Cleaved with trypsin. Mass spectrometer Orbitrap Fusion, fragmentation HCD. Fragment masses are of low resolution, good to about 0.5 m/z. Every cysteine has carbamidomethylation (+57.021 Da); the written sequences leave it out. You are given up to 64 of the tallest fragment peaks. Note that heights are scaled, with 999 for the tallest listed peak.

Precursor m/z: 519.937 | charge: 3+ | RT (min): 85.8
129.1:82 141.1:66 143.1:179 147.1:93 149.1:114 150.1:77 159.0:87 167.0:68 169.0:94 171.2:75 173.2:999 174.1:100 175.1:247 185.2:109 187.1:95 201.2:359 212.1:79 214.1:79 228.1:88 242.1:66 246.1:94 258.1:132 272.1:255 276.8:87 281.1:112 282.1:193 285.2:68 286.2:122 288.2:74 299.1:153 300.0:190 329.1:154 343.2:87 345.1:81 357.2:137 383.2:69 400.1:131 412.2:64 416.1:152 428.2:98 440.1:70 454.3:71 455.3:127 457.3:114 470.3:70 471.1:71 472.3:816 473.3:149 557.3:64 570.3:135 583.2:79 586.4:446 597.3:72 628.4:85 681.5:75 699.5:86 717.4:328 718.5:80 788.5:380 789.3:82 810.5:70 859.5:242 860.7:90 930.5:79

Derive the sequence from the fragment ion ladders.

The 3+ precursor ion, m/z 519.937, has neutral mass 1556.789 Da.

The y ions, taken from the C-terminus, build up from water plus a proton (19.018):
y1 175.1: +156.1 = R
y2 288.2: +113.1 = L/I
y4 472.3: +184.1 = a gap (could be A + L/I, or P + S, in either order)
y5 586.4: +114.1 = N
y6 717.4: +131.0 = M
y7 788.5: +71.1 = A
y8 859.5: +71.0 = A
y9 930.5: +71.0 = A
Last y -> MH+ (whole peptide): 627.3 = an open gap

b-ion series, N-terminus onward, starting at 1.007 (a proton):
b2 201.2: +200.2 = a gap (could be A + E, or L/I + S, or T + V, in either order)
b3 272.1: +70.9 = A
b4 343.2: +71.1 = A
b6 557.3: +214.1 = a gap (could be D + V, or L/I + T, in either order)
b7 628.4: +71.1 = A

Sequence with mass gaps: <200.2>AA<214.1>AAAAMN<184.1>LR. Each L may be isoleucine.

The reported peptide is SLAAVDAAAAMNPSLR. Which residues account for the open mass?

SL accounts for the 200.2 gap (calc. 200.116).
VD accounts for the 214.1 gap (calc. 214.095).
PS accounts for the 184.1 gap (calc. 184.085).
Total: 1556.798 Da calculated, 1556.789 Da from the precursor.

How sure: very strong, 99%
Ions assigned: a2 = 173.2; y1 = 175.1; b2 = 201.2; b3 = 272.1; y2 = 288.2; b4 = 343.2; b10-H2O++ = 412.2; y4-H2O = 454.3; y4-NH3 = 455.3; y4 = 472.3; y4 M+1 = 473.3; b6 = 557.3; y5 = 586.4; b7 = 628.4; b8-H2O = 681.5; b8 or y6-H2O = 699.5; y6 = 717.4; y6 M+1 = 718.5; y7 = 788.5; y7 M+1 = 789.3; y8 = 859.5; y8 M+1 = 860.7; y9 = 930.5